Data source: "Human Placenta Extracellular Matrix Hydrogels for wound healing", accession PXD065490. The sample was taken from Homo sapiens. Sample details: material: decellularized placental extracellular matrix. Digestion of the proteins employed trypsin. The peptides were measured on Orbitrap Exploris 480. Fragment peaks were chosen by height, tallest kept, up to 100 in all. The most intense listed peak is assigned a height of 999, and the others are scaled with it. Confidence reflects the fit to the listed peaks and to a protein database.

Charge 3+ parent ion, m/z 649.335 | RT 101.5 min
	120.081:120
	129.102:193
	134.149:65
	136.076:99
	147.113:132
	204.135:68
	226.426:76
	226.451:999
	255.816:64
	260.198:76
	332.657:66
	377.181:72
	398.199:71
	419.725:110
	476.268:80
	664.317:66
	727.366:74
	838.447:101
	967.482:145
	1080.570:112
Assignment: HSAEKEALLEETNSFLK
ID confidence: high, 90%
Mods: none | Monoisotopic mass: 1944.9793 Da | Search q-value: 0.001 | From protein: Myocardial zonula adherens protein (MYZAP, P0CAP1) | Location: 260-276 | Neutral mass: 1944.983 Da
Fragment annotation: 120.081 Imm-F; 129.102 y_1-H2O; 147.113 y_1; 204.135 y_3^2+; 260.198 y_2; 332.657 b_6-H2O^2+; 377.181 b_7^2+; 419.725 y_7^2+; 664.317 b_6-H2O; 838.447 y_7; 967.482 y_8; 1080.570 y_9